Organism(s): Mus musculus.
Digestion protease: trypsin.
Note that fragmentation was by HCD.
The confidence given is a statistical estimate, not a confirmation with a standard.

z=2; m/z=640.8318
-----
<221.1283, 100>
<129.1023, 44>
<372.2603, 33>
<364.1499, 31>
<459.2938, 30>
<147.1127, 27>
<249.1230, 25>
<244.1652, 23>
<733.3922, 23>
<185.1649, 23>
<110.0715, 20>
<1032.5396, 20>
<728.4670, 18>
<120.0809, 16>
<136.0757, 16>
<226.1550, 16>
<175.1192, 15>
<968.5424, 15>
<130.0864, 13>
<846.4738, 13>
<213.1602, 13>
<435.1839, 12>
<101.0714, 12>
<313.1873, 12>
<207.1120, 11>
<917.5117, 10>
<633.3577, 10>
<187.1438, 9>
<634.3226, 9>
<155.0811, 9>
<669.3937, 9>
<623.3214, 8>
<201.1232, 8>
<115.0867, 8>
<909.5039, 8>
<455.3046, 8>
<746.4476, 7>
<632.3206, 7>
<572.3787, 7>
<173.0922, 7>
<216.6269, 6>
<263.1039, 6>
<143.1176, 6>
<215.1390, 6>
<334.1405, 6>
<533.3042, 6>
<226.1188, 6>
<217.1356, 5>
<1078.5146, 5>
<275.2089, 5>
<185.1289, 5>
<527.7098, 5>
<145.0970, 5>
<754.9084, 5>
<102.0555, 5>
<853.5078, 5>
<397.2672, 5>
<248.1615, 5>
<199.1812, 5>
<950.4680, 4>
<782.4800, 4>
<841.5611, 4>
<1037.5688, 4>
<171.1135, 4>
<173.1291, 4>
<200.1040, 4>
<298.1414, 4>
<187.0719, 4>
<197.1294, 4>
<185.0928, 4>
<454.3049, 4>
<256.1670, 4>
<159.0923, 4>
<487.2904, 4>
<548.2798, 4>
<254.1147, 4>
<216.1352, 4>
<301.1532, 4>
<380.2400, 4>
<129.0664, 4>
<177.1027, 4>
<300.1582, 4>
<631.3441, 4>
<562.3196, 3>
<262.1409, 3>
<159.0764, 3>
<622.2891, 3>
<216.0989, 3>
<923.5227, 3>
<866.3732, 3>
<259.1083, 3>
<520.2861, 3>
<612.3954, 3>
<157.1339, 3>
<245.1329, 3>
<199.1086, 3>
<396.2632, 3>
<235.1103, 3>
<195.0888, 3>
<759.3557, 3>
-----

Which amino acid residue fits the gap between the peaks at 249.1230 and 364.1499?
Observed 115.0269, residue mass 115.0269, matched to aspartate (D).

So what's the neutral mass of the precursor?
Evaluating 2 × (m/z − 1.00728) gives 1279.649 Da.

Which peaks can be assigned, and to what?
147.1127 [y_1] | 275.2089 [y_2] | 372.2603 [y_3] | 487.2904 [y_4] | 634.3226 [y_5] | 733.3922 [y_6] | 846.4738 [y_7] | 917.5117 [y_8] | 1032.5396 [y_9] | 249.1230 [b_2] | 364.1499 [b_3] | 435.1839 [b_4] | 129.1023 [y_1-H2O] | 130.0864 [y_1-NH3] | 669.3937 [y_6-CH4SO] | 782.4800 [y_7-CH4SO] | 853.5078 [y_8-CH4SO] | 968.5424 [y_9-CH4SO] | 221.1283 [a_2] | 632.3206 [prec-NH3 2+] | 334.1405 [int FDA] | 120.0809 [immonium F]

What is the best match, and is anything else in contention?
TFDAIVM[Oxidation]DPKK, high, 99%
Likely co-fragmented peptide: LVTPHGESEQIGVIPSKK/3 at m/z 640.36, with 213.1602 [b_2] | 459.2938 [y_4] | 572.3787 [y_5] | 728.4670 [y_7] | 1078.5146 [b_10]